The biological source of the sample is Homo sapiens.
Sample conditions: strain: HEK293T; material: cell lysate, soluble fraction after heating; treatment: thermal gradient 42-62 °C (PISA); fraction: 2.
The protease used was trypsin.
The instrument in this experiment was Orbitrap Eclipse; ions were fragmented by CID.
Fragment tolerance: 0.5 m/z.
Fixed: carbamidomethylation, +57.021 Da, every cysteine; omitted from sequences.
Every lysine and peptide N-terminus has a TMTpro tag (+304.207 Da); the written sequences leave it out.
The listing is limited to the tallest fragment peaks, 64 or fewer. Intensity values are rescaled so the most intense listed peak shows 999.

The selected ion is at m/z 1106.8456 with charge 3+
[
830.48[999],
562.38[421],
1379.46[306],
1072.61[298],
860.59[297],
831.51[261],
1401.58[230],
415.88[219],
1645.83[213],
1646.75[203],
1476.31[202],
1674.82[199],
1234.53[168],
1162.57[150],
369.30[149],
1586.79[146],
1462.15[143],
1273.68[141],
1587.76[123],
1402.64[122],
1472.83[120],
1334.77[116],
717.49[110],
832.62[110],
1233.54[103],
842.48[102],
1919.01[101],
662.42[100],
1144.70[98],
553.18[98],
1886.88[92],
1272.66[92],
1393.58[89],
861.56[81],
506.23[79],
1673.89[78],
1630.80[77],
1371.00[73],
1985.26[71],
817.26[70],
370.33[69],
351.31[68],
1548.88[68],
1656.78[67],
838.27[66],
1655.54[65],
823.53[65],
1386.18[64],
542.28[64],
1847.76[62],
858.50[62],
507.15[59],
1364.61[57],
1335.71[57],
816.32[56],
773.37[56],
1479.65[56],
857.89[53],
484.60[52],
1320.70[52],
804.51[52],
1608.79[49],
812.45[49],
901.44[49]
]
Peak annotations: {"y3 +PPR": 369.30, "y4 +H": 506.23, "y6 +GV": 662.42, "y8 +PA": 830.48, "y8^2+": 415.88, "y11 +GCD": 1162.57, "y12 +A": 1233.54, "y13 +T": 1334.77, "y14^2+ +V": 717.49, "y15 +D": 1548.88, "y16 +P": 1645.83, "y16^2+": 823.53, "y25^2+": 1273.68, "y27^2+ +PN": 1379.46, "b3 +AGE": 562.38, "b5 +PN": 773.37, "b6 +S": 860.59, "b8 +PD": 1072.61, "b10 +AE": 1272.66, "b11 +E": 1401.58, "b12 +A": 1472.83, "b13 +N": 1586.79, "b14 +S": 1673.89, "y3-18": 351.31, "y8-18": 812.45, "y17-18^2+": 857.89, "b6-18": 842.48, "y8 M+1": 831.51, "b6 M+1": 861.56, "y13 M+1": 1335.71, "b11 M+1": 1402.64, "b13 M+1": 1587.76, "y16 M+1": 1646.75}
Putative peptide: AGEPNSPDAEEANSPDVTAGCDPAGVHPPR (0.99)
Modified residues: only the fixed ones; Molecular formula: C131[13C]7H213N39[15N]2O52S; Calculated mass: 3317.5180 Da; Explained intensity: 69%; Bonds covered: 18 of 29; Protein's organism: Homo sapiens; Measured neutral mass: 3317.515 Da; Stretches of unproven order: A1-E3, P4-N5, P7-D8, A9-E10, G20-D22, P23-A24, G25-V26, P28-R30